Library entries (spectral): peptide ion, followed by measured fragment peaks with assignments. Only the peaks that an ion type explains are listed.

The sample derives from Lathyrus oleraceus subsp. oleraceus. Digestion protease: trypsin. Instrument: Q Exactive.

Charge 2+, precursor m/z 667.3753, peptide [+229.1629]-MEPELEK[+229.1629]
1) picco 1333.742 int. 327 "p"
2) picco 973.543 int. 65 "y6"
3) picco 958.471 int. 26 "b6"
4) picco 955.530 int. 39 "y6-H2O"
5) picco 844.497 int. 417 "y5"
6) picco 829.435 int. 81 "b5"
7) picco 801.437 int. 28 "a5"
8) picco 747.444 int. 41 "y4"
9) picco 729.436 int. 19 "y4-H2O"
10) picco 716.350 int. 180 "b4"
11) picco 688.354 int. 69 "a4"
12) picco 618.402 int. 154 "y3"
13) picco 587.306 int. 23 "b3"
14) picco 505.323 int. 116 "y2"
15) picco 490.253 int. 411 "b2"
16) picco 469.228 int. 18 "EPEL internal"
17) picco 462.258 int. 249 "a2"
18) picco 376.275 int. 266 "y1"
19) picco 361.210 int. 306 "b1"
20) picco 340.186 int. 33 "PEL internal"
21) picco 333.215 int. 196 "a1"
22) picco 230.170 int. 999 "cleaved tag"
Certainty: secure, 99%